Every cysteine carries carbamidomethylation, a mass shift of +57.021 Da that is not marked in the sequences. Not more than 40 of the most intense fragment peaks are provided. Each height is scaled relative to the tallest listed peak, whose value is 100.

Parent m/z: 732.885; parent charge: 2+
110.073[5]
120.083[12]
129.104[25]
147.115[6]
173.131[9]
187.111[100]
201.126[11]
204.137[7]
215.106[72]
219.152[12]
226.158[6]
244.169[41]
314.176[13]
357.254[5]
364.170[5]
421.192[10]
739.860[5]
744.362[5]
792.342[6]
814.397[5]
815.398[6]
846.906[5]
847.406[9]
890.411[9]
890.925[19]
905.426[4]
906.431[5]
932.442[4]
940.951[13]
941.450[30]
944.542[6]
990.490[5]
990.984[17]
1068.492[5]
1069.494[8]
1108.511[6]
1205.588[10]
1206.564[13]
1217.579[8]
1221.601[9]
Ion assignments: immonium F at 120.083, y1-H2O at 129.104, y1 at 147.115, y2-H2O at 226.158, y2 at 244.169, y3 at 357.254, b10 at 1108.511, b11 at 1221.601
Proposed sequence: KMAEDGTFEVLPK, strong
Modified residues: none | Chemical formula: C65H105N15O21S | Matched intensity: 20% | Organism: Brochothrix thermosphacta | Specificity: one end was not made by the enzyme | Residues the ladder does not order: K1-V10

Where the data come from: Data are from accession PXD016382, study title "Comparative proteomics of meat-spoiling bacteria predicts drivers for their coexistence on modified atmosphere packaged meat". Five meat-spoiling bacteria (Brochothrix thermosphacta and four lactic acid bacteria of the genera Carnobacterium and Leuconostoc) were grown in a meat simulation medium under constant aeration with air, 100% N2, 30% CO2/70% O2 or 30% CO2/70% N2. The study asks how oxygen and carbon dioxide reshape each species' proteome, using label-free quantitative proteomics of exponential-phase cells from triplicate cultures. The sample: material: bacterial cells; medium: meat simulation medium; time: exponential growth phase. Enzymatic digestion was performed using trypsin. The instrument in this experiment was Q Exactive HF-X; ions were fragmented by HCD.